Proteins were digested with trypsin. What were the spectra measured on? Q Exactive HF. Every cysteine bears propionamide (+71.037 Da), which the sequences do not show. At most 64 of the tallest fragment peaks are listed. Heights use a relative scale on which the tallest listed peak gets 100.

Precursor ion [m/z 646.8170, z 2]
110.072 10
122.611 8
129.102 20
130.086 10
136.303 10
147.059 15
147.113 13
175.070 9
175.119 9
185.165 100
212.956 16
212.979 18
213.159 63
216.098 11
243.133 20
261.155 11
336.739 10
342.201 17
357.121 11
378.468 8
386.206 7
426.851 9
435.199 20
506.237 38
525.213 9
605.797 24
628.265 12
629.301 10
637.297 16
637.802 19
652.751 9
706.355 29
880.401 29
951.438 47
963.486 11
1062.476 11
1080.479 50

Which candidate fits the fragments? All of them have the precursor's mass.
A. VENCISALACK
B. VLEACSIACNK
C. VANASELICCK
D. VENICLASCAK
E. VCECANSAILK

B = VLEACSIACNK. Matches among the b and y ions: 1 for A, 10 for B, 1 for C, 1 for D and 1 for E.

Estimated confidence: 0.90
Explained peaks: 129.10 y1-H2O, 130.09 y1-NH3, 147.11 y1, 185.17 a2, 213.16 b2, 243.13 int(LE), 261.16 y2, 342.20 b3, 435.20 y3, 506.24 y4, 706.36 y6, 880.40 y7, 951.44 y8, 1062.48 y9-H2O, 1080.48 y9